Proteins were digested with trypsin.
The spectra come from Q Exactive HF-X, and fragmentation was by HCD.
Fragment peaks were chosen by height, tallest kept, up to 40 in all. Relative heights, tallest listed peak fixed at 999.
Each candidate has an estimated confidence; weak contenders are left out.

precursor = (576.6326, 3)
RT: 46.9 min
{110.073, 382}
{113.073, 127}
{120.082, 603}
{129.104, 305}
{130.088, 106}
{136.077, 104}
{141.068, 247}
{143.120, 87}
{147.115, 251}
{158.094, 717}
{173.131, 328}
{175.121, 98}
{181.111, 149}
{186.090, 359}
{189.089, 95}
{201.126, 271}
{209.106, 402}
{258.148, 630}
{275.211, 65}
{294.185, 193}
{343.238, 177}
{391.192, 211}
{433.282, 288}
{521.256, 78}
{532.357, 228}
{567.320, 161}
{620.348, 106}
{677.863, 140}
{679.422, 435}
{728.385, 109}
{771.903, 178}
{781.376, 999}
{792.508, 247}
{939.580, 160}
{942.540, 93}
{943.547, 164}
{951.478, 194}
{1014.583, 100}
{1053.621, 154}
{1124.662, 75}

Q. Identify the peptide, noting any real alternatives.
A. NASTDDANFLFVGTKK
Match confidence: very high

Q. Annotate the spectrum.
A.
m/z 120.082: imm F
m/z 129.104: y(1)-18
m/z 130.088: y(1)-17
m/z 147.115: y(1)
m/z 158.094: a(2)
m/z 186.090: b(2)
m/z 189.089: internal ST
m/z 258.148: internal VGT
m/z 275.211: y(2)
m/z 433.282: y(4)
m/z 532.357: y(5)
m/z 620.348: y(11)^2+
m/z 677.863: y(12)^2+
m/z 679.422: y(6)
m/z 728.385: y(13)^2+
m/z 771.903: y(14)^2+
m/z 792.508: y(7)
m/z 939.580: y(8)
m/z 1053.621: y(9)
m/z 1124.662: y(10)

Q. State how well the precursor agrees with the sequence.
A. The error is +13.5 ppm relative to the theoretical m/z of 576.6248.